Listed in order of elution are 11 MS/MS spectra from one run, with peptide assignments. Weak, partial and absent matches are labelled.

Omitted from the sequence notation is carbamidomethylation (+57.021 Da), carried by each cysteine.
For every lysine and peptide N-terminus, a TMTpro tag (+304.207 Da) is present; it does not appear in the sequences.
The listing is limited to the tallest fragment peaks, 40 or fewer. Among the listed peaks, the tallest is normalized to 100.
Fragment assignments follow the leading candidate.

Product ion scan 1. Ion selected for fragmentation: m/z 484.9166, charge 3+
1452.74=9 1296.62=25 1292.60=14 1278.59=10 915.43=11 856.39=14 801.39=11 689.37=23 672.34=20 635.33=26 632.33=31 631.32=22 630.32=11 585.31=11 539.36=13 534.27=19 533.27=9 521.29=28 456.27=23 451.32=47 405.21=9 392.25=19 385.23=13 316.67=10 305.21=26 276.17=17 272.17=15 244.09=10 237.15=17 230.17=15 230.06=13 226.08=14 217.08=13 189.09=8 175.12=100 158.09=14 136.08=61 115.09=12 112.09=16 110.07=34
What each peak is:
mz,ion
175.12,y1 +R
237.15,y4^2 +AAR
689.37,y6 +SE
392.25,b1 +S
521.29,b2 +E
635.33,b3 +N
158.09,y1-NH3
385.23,y3-NH3
456.27,y4-NH3
585.31,y5-NH3
672.34,y6-NH3
801.39,y7-NH3
915.43,y8-NH3
1452.74,precursor
112.09,imm. R-NH3
305.21,cleaved tag
Peptide matches:
1. SENESEAARR, very strong
Precursor mass error: -0.7 ppm | Bond coverage: 6 of 9 | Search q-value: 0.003 | Source protein: Vacuolar protein sorting-associated protein 4B (Vps4b, P46467) | Position in protein: 244-253 | Neutral mass: 1451.728 Da

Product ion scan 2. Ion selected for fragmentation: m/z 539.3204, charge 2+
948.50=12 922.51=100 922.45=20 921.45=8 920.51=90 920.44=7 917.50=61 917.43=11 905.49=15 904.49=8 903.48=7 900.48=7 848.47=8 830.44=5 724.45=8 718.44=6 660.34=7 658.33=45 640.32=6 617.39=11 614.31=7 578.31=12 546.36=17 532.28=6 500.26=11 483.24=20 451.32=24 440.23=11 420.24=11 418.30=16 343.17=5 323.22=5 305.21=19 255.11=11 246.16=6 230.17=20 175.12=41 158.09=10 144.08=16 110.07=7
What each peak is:
mz,ion
175.12,y1 +R
246.16,y2 +A
532.28,y5 +ATN
660.34,y6 +Q
418.30,b1 +L
546.36,b2 +Q
617.39,b3 +A
718.44,b4 +T
158.09,y1-NH3
343.17,y3-NH3
305.21,cleaved tag
Peptide matches:
1. LQATNAR, very strong
Precursor mass error: -0.0 ppm | Bond coverage: 6 of 6 | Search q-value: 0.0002 | Source protein: Unconventional myosin-Va (Myo5a, Q99104) | Position in protein: 394-400 | Neutral mass: 1076.626 Da

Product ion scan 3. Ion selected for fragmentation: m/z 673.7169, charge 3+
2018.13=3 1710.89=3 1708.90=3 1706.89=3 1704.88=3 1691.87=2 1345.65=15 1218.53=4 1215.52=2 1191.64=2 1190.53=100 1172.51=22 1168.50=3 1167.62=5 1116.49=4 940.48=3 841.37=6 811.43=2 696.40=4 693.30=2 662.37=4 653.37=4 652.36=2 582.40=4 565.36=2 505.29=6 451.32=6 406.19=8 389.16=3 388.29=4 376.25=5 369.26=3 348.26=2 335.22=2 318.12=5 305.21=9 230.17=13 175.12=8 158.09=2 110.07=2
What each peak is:
mz,ion
451.32,y1 +K
565.36,y2 +N
696.40,y3 +M
811.43,y4 +D
940.48,y5 +E
369.26,b1^2 +K
662.37,b6^2
653.37,b6-H2O^2
305.21,cleaved tag
Peptide matches:
1. KVENEDMNK, strong
Precursor mass error: +0.0 ppm | Bond coverage: 6 of 8 | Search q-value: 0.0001 | Source protein: Septin-2 (Septin2, P42208) | Position in protein: 310-318 | Neutral mass: 2018.129 Da

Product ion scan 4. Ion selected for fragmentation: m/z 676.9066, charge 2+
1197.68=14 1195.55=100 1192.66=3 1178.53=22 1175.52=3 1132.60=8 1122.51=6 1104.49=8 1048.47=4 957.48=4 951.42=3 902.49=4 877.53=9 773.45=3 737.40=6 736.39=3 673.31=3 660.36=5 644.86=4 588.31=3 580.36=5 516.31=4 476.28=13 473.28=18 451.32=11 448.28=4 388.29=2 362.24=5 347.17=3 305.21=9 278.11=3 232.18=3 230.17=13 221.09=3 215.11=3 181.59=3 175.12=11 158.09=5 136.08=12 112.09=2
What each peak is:
mz,ion
451.32,y1 +K
580.36,y2 +E
877.53,y5 +PSL
362.24,b1 +G
476.28,b2 +N
660.36,b4 +PS
773.45,b5 +L
902.49,b6 +E
448.28,a2
305.21,cleaved tag
Peptide matches:
1. GNPSLEK, very strong
Precursor mass error: +2.2 ppm | Bond coverage: 5 of 6 | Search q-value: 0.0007 | Source protein: HIRA-interacting protein 3 (Hirip3, Q8BLH7) | Position in protein: 515-521 | Neutral mass: 1351.799 Da

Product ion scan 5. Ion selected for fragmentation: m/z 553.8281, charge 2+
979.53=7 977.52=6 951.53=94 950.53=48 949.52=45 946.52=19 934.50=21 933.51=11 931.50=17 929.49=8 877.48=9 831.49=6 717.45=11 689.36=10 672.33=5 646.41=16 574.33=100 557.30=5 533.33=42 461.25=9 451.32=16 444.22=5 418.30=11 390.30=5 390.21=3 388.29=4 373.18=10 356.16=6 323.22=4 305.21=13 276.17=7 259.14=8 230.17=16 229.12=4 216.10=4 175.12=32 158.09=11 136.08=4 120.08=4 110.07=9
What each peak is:
mz,ion
175.12,y1 +R
276.17,y2 +T
390.21,y3 +N
461.25,y4 +A
574.33,y5 +I
689.36,y6 +D
418.30,b1 +I
533.33,b2 +D
646.41,b3 +I
717.45,b4 +A
831.49,b5 +N
158.09,y1-NH3
259.14,y2-NH3
373.18,y3-NH3
444.22,y4-NH3
557.30,y5-NH3
672.33,y6-NH3
390.30,a1
216.10,internal-NT
229.12,internal-DI
305.21,cleaved tag
Peptide matches:
1. IDIANTR, very strong
Precursor mass error: +0.0 ppm | Bond coverage: 6 of 6 | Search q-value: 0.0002 | Source protein: Synaptosomal-associated protein 23 (Snap23, O09044) | Position in protein: 197-203 | Neutral mass: 1105.642 Da

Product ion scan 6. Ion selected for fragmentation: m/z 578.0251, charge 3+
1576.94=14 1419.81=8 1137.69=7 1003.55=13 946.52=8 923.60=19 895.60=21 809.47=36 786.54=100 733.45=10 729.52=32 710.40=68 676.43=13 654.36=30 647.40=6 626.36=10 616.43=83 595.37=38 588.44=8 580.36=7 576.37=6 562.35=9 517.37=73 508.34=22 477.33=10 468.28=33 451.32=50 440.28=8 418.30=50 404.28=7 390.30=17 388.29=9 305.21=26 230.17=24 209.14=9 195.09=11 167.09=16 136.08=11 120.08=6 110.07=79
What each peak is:
mz,ion
451.32,y1 +K
809.47,y5
946.52,y6 +H
1003.55,y7 +G
404.28,b1 +V
517.37,b2 +L
616.43,b3 +V
729.52,b4 +L
786.54,b5 +G
923.60,b6 +H
588.44,a3
895.60,a6
167.09,internal-GH-CO
195.09,internal-GH
110.07,imm. H
305.21,cleaved tag
Peptide matches:
1. VLVLGHGVSDK, weak
2. VLVLHGGVSDK, very weak
The order of two neighbouring residues is in doubt.
Neutral mass: 1731.053 Da

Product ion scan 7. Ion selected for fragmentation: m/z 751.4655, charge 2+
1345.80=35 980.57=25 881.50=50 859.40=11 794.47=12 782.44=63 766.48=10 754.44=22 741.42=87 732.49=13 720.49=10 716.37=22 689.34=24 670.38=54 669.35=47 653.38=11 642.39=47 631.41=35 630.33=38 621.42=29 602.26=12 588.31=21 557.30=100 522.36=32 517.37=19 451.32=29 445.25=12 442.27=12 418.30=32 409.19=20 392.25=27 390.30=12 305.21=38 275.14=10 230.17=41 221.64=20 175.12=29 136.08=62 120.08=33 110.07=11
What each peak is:
mz,ion
451.32,y1 +K
522.36,y2 +A
621.42,y3 +V
720.49,y4 +V
392.25,b1 +S
669.35,b3 +YN
782.44,b4 +L
881.50,b5 +V
980.57,b6 +V
754.44,a4
136.08,imm. Y
305.21,cleaved tag
Peptide matches:
1. SYNLVVAK, very strong
Precursor mass error: +0.2 ppm | Bond coverage: 6 of 7 | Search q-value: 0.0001 | Source protein: Band 4.1-like protein 2 (Epb41l2, O70318) | Position in protein: 86-93 | Neutral mass: 1500.916 Da
Another precursor seems to contribute: HDIAFVEFENDGQAGAAR/3 at m/z 751.04, with y1 175.12, y5 445.25, b2 557.30, y7 630.33, b3 670.38, b4 741.42, y9 859.40

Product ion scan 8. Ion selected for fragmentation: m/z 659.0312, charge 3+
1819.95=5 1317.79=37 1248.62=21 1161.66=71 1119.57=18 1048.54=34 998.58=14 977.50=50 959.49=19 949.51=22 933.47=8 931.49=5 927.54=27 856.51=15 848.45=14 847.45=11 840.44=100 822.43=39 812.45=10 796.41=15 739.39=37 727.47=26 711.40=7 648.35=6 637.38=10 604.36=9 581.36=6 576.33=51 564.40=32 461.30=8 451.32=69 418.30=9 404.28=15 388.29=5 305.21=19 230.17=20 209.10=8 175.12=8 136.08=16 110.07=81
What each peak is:
mz,ion
451.32,y1 +K
564.40,y2 +L
727.47,y3 +Y
856.51,y4 +E
927.54,y5 +A
998.58,y6 +A
404.28,b1 +V
461.30,b2 +G
576.33,b3 +D
739.39,b4 +Y
840.44,b5 +T
977.50,b6 +H
1048.54,b7 +A
1119.57,b8 +A
1248.62,b9 +E
822.43,b5-H2O
959.49,b6-H2O
711.40,a4
812.45,a5
949.51,a6
209.10,internal-HA
110.07,imm. H
136.08,imm. Y
305.21,cleaved tag
Peptide matches:
1. VGDYTHAAEYLK, very strong
Precursor mass error: +0.5 ppm | Bond coverage: 11 of 11 | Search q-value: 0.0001 | Source protein: mRNA cap guanine-N(7) methyltransferase (Rnmt, Q9D0L8) | Position in protein: 423-434 | Neutral mass: 1974.072 Da

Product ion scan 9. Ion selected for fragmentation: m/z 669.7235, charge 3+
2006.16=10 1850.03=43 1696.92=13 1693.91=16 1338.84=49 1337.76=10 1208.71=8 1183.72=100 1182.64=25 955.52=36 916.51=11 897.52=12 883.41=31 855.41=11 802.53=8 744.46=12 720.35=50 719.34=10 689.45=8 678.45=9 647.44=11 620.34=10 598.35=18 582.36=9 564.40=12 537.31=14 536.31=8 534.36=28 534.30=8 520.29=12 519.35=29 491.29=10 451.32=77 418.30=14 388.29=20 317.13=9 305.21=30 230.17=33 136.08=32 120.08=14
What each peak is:
mz,ion
451.32,y1 +K
582.36,y2 +M
955.52,y5 +PFE
491.29,b1 +W
620.34,b2 +E
120.08,imm. F
305.21,cleaved tag
Peptide matches:
1. WEKPFEMK, very strong
Precursor mass error: +0.3 ppm | Bond coverage: 5 of 7 | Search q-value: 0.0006 | Source protein: Alpha-1-antiproteinase (SERPINA1, P34955) | Position in protein: 216-223 | Neutral mass: 2006.149 Da

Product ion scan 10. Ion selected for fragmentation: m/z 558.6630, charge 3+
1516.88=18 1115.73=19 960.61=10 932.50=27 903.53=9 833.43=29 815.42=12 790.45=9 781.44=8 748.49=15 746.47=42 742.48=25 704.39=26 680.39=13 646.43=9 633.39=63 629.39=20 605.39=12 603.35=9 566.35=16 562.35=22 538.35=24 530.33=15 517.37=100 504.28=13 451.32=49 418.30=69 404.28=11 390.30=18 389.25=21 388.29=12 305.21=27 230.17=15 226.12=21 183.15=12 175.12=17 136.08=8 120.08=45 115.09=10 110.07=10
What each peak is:
mz,ion
175.12,y1 +R
389.25,y3 +TL
504.28,y4 +D
603.35,y5 +V
704.39,y6 +T
833.43,y7 +E
932.50,y8 +V
418.30,b1 +I
517.37,b2 +V
742.48,b4 +PQ
815.42,y7-H2O
390.30,a1
226.12,internal-PQ
305.21,cleaved tag
Peptide matches:
1. IVPQVETVDTLR, very strong
Precursor mass error: -0.7 ppm | Bond coverage: 9 of 11 | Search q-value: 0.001 | Neutral mass: 1672.967 Da

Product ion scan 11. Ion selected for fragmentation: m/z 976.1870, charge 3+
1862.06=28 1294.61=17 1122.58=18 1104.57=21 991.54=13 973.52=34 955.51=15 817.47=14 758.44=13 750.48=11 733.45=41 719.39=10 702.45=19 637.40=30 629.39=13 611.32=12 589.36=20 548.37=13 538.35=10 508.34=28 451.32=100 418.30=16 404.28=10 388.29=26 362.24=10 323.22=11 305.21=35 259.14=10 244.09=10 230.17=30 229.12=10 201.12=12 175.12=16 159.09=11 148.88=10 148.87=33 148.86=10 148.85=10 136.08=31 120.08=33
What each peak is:
mz,ion
451.32,y1 +K
637.40,y2 +W
750.48,y3 +L
362.24,b1 +G
589.36,b3 +QV
702.45,b4 +I
817.47,b5 +D
991.54,b7 +SS
1122.58,b8 +M
733.45,y3-NH3
973.52,b7-H2O
1104.57,b8-H2O
201.12,internal-LS
229.12,internal-ID
120.08,imm. F
136.08,imm. Y
159.09,imm. W
305.21,cleaved tag
Peptide matches:
1. GQVIDSSMVEGTAYLSSFLWK, strong
Precursor mass error: -1.8 ppm | Bond coverage: 9 of 20 | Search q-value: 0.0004 | Source protein: Alpha-methylacyl-CoA racemase (Amacr, O09174) | Position in protein: 176-196 | Neutral mass: 2925.539 Da

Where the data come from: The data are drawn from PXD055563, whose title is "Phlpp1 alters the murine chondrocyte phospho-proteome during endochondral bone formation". Biological source: Mus musculus. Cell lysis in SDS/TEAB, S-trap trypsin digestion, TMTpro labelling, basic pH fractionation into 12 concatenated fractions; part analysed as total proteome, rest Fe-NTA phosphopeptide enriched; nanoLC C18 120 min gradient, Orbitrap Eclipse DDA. The sample: material: chondrocytes; extract: total protein (unenriched); fraction: 04. Digestion enzyme: trypsin.